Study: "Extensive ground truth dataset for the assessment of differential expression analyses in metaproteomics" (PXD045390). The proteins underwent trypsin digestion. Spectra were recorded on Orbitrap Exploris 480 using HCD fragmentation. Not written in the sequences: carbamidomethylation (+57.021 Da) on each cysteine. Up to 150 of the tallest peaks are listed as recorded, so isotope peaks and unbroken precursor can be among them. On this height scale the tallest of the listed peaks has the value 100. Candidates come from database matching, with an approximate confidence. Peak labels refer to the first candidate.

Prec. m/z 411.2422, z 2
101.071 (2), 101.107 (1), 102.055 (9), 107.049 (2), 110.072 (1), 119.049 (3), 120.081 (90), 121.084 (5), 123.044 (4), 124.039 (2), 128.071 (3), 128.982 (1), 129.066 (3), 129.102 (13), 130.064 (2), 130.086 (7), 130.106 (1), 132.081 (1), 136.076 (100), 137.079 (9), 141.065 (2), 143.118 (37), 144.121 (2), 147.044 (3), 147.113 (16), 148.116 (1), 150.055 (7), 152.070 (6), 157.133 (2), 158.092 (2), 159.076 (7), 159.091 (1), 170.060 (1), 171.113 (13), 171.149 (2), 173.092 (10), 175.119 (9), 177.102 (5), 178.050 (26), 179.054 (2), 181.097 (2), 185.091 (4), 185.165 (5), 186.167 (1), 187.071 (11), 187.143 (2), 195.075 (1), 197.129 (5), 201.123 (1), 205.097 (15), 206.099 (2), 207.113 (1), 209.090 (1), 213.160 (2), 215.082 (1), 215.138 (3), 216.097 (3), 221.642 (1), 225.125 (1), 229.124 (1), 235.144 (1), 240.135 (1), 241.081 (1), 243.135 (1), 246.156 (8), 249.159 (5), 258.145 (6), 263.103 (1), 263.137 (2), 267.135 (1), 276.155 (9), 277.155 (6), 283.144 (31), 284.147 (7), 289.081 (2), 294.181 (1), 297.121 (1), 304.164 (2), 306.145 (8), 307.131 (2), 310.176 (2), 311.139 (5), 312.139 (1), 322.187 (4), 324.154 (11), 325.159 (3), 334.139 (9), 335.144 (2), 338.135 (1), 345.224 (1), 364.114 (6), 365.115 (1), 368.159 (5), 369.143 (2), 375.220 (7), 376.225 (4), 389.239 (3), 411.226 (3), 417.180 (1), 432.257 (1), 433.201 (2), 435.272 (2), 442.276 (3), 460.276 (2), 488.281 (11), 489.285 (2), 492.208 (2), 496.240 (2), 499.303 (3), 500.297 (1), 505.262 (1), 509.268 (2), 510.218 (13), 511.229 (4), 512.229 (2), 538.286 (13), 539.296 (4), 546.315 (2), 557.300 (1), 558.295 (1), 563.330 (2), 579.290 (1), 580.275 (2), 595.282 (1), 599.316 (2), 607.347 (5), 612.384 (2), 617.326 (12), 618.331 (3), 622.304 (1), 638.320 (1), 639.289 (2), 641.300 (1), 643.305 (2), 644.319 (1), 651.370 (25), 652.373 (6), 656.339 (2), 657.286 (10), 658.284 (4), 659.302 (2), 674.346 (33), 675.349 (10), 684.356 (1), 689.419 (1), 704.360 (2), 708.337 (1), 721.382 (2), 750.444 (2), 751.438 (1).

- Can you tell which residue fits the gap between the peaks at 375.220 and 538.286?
  Delta = 163.066; match: tyrosine (Y) (residue mass 163.063).

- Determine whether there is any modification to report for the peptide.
  Modifications to report: none.

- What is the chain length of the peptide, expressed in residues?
  Residue count: 7.

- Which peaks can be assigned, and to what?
  y1 147.11
y2 276.16
y3 375.22
y4 538.29
y5 651.37
y6 750.44
b2 171.11
y1-H2O 129.10
y1-NH3 130.09
y2-H2O 258.15
a2 143.12
VIY internal 376.23
IYVE internal 505.26
K immonium 101.11
E immonium 102.06
Y immonium 136.08
y1-H2O iso1 130.11
Y immonium iso1 137.08
a2 iso1 144.12
y1 iso1 148.12
y5 iso1 652.37

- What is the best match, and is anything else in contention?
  {"AVIYVEK": "near certain, 99%"}